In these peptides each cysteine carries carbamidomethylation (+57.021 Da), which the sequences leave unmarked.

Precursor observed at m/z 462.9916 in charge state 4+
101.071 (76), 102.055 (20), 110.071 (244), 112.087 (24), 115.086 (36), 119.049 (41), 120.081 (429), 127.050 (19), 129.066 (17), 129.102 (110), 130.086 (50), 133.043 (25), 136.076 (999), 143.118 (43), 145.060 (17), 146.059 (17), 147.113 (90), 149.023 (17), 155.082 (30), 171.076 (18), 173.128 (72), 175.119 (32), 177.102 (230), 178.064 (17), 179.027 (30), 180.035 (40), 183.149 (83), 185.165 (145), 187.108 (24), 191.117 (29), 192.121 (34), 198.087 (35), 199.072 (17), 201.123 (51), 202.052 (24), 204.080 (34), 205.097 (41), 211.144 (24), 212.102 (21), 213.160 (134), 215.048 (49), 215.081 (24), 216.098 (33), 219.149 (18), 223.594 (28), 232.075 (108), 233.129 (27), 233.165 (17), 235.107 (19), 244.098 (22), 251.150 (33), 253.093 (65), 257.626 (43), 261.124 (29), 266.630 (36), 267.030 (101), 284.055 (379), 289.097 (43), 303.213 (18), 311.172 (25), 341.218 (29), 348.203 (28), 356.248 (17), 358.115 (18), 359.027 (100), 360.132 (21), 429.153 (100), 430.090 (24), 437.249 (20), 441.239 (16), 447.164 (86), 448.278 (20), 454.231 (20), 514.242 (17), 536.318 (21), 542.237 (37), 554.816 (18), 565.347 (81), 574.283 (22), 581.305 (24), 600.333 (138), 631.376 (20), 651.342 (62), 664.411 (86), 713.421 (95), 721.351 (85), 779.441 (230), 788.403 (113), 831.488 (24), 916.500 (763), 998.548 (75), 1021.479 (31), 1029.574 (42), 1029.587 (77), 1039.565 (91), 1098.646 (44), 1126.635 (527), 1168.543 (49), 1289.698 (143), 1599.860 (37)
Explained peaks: y1 +K at 147.113; y2 +R at 303.213; y4 +YV at 565.347; y5 +V at 664.411; y6 +D at 779.441; y7 +H at 916.500; y8 +L at 1029.587; y9 +P at 1126.635; y10 +Y at 1289.698; b2 +AC at 232.075; b3 +Q at 360.132; b4 +S at 447.164; y1-H2O at 129.102; y1-NH3 at 130.086; y9-H2O++ at 554.816; y13-H2O at 1599.860; b4-H2O at 429.153; b5-H2O at 542.237; a2 at 204.080; internal SI-CO at 173.128; internal PL-CO at 183.149; internal QS-H2O at 198.087; internal SI at 201.123; internal PL at 211.144; internal QS at 216.098; internal YP-CO at 233.129; internal LH at 251.150; internal HD at 253.093; internal YP at 261.124; internal CQ at 289.097; internal PLH at 348.203; imm Q at 101.071; imm H at 110.071; imm R-NH3 at 112.087; imm C(cam) at 133.043; imm Y at 136.076
Assignment: ACQSIYPLHDVYVRK
ID confidence: 99%
PTMs: only the fixed ones
Formula: C83H129N23O23S
Theoretical neutral mass: 1847.9352 Da
Error: +1.1 ppm
Backbone bonds with an ion: 12 of 14
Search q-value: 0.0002
Source protein: Small ribosomal subunit protein eS1 (rps3a, Q6PBY1)
Protein positions: 200-214
Species: Danio rerio

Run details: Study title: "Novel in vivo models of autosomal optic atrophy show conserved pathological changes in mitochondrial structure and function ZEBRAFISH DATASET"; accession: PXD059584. The sample originates from Danio rerio. Recorded for this sample: material: larval heads. The peptides result from digestion with trypsin. The instrument used was Q Exactive. Multiply charged fragments may be listed at their singly charged m/z, since the data were charge-deconvoluted.